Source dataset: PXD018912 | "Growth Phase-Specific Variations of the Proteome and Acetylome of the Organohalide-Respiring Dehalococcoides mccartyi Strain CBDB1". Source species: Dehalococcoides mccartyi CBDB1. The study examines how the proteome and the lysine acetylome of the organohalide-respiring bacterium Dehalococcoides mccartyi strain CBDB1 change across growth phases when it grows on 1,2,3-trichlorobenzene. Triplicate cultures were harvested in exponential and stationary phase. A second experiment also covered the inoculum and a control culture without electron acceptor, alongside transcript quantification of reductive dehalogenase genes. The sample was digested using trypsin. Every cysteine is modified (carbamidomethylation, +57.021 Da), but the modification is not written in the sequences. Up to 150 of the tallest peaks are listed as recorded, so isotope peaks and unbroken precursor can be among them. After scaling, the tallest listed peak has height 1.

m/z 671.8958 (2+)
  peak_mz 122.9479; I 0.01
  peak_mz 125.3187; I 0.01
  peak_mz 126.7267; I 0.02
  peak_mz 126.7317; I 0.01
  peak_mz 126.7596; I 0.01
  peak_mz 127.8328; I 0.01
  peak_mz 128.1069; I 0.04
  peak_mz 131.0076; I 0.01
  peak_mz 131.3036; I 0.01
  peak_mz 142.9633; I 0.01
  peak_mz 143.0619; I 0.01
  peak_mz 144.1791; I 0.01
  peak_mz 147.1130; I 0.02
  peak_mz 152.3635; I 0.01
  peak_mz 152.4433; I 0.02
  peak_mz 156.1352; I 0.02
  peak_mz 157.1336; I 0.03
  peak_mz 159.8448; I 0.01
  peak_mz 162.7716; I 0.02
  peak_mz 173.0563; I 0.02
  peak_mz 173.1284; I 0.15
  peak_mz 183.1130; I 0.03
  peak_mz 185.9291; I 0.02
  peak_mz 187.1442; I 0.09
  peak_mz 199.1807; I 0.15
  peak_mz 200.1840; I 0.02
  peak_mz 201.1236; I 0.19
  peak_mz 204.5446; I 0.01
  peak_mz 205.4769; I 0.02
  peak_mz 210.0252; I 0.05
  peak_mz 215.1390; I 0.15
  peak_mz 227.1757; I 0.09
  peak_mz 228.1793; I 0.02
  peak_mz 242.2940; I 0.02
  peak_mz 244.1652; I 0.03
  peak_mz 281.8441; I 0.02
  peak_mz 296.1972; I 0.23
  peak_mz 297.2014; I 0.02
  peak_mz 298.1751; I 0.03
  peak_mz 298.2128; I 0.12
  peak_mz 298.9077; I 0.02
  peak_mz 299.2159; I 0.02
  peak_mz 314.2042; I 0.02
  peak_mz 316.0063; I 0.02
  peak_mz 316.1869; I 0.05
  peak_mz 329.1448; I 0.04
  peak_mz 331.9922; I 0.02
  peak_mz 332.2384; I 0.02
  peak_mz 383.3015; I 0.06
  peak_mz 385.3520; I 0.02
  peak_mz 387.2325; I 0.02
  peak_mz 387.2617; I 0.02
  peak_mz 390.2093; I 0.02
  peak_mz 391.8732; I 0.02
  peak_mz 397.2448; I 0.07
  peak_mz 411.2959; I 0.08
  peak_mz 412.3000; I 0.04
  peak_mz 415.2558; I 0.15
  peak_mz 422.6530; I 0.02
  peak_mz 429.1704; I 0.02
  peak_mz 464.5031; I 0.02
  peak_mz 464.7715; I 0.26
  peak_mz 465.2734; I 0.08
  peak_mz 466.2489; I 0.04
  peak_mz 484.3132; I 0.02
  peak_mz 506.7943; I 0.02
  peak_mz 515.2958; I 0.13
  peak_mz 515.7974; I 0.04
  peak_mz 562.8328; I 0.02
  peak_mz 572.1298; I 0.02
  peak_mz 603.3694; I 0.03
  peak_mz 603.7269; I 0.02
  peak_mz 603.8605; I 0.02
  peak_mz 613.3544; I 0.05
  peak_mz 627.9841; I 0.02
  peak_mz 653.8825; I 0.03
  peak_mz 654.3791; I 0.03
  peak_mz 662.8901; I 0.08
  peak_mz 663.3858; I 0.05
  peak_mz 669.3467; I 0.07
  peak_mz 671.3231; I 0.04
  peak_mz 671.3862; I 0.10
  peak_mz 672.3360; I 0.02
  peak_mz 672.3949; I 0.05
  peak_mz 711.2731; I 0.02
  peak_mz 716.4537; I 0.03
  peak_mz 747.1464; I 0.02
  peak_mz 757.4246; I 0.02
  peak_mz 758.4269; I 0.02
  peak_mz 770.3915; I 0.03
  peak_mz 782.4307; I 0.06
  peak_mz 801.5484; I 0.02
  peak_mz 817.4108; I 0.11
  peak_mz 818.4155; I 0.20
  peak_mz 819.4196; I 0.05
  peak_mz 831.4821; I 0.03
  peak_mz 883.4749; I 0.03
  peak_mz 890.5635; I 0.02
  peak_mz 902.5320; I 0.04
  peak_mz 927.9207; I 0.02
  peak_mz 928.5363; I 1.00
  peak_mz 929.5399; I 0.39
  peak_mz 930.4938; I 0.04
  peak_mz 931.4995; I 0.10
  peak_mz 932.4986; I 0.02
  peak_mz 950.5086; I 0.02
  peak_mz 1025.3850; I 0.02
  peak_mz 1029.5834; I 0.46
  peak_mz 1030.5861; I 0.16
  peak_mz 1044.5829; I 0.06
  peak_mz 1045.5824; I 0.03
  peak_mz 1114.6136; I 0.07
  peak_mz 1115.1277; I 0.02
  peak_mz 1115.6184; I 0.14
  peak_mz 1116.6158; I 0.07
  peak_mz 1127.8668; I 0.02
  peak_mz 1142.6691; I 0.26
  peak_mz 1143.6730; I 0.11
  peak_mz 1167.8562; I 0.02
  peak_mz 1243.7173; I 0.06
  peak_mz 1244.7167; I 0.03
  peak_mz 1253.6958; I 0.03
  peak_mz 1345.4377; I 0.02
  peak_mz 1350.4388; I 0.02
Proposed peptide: VTITPDLTELIK
Chance of being right: 0.99
Calculated monoisotopic mass: 1341.7755 Da; Precursor mass error: +1.1 ppm; Explained intensity: 60%; Bond coverage: 8 of 11; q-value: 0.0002; Source protein: Lipoprotein (cbdbA227, A0A916KLR5); Protein's organism: Dehalococcoides mccartyi
Fragment matches: y1 (147.1130), y5 (603.3694), y6 (716.4537), y7 (831.4821), y8 (928.5363), y8^2 (464.7715), y9 (1029.5834), y9^2 (515.2958), y10 (1142.6691), y11 (1243.7173), b2 (201.1236), b3 (314.2042), b4 (415.2558), y4-H2O (484.3132), y10-H2O^2 (562.8328), y11-H2O^2 (613.3544), b2-H2O (183.1130), b3-H2O (296.1972), b4-H2O (397.2448), a2 (173.1284), a4 (387.2617), precursor-H2O^2 (662.8901), int. TI-CO (187.1442), int. TI (215.1390), int. TIT-H2O (298.1751), int. TIT (316.1869), int. PDLTEL (669.3467), b3-H2O+i (297.2014), y8^2+i (465.2734), y9^2+i (515.7974), precursor-H2O^2+i (663.3858), y8+i (929.5399), y9+i (1030.5861), y10+i (1143.6730), y11+i (1244.7167)
Likely co-fragmented peptide: LIAILPEEFAPK (2+), giving b2 (227.1757), y2 (244.1652), b3 (298.2128), b4 (411.2959), y7 (817.4108), y8 (930.4938), y10 (1114.6136)